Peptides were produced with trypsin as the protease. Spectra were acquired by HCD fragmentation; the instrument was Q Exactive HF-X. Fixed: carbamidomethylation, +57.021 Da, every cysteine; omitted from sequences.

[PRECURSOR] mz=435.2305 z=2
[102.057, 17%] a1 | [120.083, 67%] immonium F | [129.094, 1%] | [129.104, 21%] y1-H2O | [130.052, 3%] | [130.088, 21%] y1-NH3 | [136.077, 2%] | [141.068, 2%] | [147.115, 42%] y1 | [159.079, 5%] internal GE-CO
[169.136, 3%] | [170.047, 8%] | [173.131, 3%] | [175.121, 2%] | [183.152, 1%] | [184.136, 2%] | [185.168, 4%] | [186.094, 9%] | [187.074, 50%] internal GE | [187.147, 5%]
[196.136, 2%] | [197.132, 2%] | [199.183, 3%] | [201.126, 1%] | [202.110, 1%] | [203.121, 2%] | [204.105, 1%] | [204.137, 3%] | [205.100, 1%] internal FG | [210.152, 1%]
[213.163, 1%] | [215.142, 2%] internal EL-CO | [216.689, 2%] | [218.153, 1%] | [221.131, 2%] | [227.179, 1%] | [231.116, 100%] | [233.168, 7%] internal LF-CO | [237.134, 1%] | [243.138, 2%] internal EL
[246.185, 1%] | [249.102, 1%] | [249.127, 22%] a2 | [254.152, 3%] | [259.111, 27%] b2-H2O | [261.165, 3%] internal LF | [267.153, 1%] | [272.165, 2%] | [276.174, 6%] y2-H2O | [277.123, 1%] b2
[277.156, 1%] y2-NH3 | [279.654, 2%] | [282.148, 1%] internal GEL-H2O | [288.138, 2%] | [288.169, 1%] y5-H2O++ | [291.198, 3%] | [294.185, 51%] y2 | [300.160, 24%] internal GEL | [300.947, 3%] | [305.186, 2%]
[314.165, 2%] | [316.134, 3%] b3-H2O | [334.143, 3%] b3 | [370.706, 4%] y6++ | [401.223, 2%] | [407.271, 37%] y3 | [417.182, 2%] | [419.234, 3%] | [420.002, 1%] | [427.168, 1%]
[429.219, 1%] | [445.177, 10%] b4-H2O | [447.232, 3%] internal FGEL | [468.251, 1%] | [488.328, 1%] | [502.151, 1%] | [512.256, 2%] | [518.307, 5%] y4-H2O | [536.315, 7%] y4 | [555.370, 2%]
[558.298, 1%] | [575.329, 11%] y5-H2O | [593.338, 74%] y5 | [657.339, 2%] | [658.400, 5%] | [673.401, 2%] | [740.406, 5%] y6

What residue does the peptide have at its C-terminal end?
Lysine, written K.

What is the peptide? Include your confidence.
1) EFGELFK, probability 0.99

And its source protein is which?
UPF0637 protein CKN69_11950 (CKN69_11950, A0A2R8A169, Carnobacterium divergens), residues 36 to 42.